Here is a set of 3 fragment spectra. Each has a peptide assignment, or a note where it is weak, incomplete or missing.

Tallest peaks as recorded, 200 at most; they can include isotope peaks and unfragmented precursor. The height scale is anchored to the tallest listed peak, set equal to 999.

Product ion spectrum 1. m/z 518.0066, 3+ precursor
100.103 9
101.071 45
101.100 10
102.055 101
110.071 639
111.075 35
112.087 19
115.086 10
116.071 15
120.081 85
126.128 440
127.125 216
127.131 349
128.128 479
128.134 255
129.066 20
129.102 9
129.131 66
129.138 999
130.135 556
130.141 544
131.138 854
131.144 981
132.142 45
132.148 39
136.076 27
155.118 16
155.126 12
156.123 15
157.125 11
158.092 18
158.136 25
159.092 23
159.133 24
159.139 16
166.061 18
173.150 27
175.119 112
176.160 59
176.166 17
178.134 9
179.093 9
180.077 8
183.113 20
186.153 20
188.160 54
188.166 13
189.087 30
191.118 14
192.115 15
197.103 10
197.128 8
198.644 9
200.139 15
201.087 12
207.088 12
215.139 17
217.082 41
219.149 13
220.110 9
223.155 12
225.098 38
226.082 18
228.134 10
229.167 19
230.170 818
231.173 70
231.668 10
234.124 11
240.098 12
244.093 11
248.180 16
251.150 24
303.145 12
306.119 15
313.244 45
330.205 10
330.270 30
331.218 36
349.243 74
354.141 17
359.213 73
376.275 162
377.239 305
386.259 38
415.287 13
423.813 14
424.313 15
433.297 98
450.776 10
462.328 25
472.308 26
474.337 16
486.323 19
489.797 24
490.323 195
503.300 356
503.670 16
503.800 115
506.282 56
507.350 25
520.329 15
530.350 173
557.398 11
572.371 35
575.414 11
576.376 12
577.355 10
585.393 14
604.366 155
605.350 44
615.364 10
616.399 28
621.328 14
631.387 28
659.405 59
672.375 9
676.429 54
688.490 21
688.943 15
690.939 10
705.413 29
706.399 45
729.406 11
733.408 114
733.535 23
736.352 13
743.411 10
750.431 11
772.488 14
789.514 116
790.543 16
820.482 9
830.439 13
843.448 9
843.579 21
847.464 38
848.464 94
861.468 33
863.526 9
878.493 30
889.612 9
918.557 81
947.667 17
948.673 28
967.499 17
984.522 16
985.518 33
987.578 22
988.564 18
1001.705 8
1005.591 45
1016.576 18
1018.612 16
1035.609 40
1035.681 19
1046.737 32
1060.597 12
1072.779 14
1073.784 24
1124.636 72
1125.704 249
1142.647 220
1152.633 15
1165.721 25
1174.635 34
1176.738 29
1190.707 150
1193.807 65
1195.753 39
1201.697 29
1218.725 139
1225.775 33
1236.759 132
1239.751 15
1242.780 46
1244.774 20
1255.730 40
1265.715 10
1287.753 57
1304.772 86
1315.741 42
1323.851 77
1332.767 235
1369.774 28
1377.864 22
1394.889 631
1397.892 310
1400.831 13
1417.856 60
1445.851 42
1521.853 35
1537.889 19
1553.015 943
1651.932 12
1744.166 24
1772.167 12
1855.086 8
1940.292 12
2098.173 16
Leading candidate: [TMT6plex]-EFTVK[TMT6plex]IK[TMT6plex] (prob. 30%) or something unlisted (prob. 70%)
Fragment ions: 102.055 imm(E); 120.081 imm(F); 126.128 tag reporter; 127.125 tag reporter; 127.131 tag reporter; 128.128 tag reporter; 128.134 tag reporter; 129.131 tag reporter; 129.138 tag reporter; 130.135 tag reporter; 130.141 tag reporter; 131.138 tag reporter; 131.144 tag reporter; 132.142 tag reporter M+1; 132.148 tag reporter M+1; 230.170 cleaved tag; 231.173 cleaved tag M+1; 331.218 a1; 359.213 b1; 376.275 y1; 423.813 y3(2+); 506.282 b2; 706.399 b4; 1046.737 y5; 1176.738 b6; 1193.807 y6

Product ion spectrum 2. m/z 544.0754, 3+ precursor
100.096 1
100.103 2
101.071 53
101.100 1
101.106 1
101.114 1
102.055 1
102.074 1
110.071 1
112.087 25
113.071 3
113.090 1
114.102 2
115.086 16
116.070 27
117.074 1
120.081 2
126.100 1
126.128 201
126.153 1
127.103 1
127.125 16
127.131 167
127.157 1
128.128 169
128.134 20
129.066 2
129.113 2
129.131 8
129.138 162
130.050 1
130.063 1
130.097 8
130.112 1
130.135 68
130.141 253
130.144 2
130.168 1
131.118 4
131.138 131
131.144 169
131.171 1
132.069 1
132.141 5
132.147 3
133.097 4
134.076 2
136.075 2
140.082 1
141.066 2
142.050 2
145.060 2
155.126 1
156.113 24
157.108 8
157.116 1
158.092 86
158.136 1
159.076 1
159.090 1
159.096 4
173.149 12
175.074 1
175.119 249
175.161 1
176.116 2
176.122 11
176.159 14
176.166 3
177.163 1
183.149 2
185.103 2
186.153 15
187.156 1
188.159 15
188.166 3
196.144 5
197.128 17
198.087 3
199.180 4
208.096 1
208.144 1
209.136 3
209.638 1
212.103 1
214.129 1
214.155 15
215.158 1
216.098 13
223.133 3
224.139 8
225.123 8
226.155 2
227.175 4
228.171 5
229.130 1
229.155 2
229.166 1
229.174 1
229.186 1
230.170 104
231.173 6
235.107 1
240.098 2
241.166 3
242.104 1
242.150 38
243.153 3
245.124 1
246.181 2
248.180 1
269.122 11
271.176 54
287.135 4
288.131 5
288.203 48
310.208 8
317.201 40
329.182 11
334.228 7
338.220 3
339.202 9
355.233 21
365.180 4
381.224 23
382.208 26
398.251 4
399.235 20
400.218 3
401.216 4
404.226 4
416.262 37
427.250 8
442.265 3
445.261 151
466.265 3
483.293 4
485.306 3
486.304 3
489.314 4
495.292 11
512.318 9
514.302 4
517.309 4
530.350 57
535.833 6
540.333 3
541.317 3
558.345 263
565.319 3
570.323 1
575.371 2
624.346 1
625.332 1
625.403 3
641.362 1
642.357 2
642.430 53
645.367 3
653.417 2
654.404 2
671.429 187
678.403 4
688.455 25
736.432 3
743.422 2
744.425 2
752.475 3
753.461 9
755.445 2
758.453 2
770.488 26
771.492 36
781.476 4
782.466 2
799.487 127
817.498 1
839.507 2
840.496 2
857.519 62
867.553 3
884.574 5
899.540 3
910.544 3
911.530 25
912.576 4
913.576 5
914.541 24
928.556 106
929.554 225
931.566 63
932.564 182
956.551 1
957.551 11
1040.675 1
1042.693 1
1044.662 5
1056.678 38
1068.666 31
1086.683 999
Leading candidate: no confident match

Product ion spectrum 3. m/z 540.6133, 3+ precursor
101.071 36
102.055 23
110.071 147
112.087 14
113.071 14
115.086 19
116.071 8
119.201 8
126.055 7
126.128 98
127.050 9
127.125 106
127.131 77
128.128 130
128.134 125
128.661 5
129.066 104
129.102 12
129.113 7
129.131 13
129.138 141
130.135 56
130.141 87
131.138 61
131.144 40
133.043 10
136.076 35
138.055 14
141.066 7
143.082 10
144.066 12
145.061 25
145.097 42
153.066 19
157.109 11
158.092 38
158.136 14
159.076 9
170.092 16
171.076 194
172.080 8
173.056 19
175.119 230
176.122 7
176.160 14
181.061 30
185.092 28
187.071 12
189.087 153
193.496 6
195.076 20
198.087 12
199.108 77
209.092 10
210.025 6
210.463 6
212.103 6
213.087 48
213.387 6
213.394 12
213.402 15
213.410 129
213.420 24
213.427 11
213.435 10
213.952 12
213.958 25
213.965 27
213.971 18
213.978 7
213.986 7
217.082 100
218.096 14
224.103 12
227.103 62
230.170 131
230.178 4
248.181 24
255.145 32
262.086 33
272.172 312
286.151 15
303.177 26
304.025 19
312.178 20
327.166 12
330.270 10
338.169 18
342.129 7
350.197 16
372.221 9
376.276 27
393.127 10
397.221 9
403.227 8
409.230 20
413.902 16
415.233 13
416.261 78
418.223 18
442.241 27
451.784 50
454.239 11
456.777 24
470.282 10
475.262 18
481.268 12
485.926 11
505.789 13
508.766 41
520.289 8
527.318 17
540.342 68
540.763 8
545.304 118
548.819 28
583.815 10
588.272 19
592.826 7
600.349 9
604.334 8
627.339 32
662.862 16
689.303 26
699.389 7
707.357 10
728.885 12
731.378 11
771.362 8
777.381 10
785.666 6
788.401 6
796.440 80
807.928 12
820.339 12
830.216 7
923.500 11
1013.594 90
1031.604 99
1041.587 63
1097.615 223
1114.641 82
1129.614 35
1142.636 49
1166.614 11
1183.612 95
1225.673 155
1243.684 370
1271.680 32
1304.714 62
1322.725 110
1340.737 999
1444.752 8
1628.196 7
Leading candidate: none found

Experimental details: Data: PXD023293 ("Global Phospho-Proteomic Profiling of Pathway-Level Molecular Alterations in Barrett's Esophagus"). In terms of species, the sample is from Homo sapiens. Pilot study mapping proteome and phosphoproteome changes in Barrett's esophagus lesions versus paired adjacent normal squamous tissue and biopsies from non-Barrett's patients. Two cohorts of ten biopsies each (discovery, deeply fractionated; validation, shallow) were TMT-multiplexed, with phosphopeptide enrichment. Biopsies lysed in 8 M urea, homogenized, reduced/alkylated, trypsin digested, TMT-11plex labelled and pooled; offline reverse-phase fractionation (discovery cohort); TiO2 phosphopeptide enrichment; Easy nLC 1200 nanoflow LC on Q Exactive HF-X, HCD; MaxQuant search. Digestion protease: trypsin. The measurements were made on Q Exactive HF-X. Peaks come from MaxQuant's processed lists, in which most multiply charged fragments are given as 1+.